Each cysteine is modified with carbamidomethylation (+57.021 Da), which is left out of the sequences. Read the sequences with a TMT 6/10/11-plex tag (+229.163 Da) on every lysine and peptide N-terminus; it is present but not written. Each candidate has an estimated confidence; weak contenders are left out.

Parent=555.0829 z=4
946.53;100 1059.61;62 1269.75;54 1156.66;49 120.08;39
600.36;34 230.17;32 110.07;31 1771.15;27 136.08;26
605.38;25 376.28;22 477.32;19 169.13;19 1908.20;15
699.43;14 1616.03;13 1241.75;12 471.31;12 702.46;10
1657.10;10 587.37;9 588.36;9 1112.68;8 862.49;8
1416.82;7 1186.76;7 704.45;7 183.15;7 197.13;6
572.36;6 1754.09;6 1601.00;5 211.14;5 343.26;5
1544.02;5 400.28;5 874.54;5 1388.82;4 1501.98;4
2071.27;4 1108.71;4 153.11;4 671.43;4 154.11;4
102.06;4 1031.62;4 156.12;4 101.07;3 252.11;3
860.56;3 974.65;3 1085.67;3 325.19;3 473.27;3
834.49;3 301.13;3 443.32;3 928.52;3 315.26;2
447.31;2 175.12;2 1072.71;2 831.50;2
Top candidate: KDEDIPLFPVQTK
Confidence in the match: very high, 99%
Modified residues: only the fixed ones; Chemical formula: C94[13C]12H172N19[15N]3O28; Theoretical neutral mass: 2216.3025 Da; Matched intensity: 64%; Bond coverage: 11 of 12; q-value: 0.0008; Protein: ATP-dependent RNA helicase DDX24 (DDX24, Q9GZR7); Residues: 708-720; Order not shown by the fragments: K1-D2
Peak labels:
376.28  y1 +K
477.32  y2 +T
605.38  y3 +Q
704.45  y4 +V
702.46  b2 +KD
831.50  b3 +E
946.53  b4 +D
1059.61  b5 +I
1156.66  b6 +P
1269.75  b7 +L
1416.82  b8 +F
587.37  y3-H2O
588.36  y3-NH3
928.52  b4-H2O
862.49  b11-NH3^2
1031.62  a5
1241.75  a7
1388.82  a8
169.13  int PV-CO
183.15  int IP-CO
197.13  int PV
211.14  int IP
325.19  int PVQ
101.07  imm. Q
102.06  imm. E
120.08  imm. F
230.17  tag ion

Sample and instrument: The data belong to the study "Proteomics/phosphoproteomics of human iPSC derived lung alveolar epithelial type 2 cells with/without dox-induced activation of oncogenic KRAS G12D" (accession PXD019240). Source species: Homo sapiens. Conditions of this sample: strain: iPSC line with NKX2-1 GFP and SFTPC tdTomato reporters; material: iPSC-derived alveolar epithelial type 2 cells; genotype: doxycycline-inducible KRAS G12D in AAVS1; extract: whole proteome; tmt mix: doxycycline vs vehicle. Digestion: trypsin. Mass spectrometer used: Q Exactive HF-X. The peak lists were processed by MaxQuant, which moves fragments of known charge to their 1+ m/z.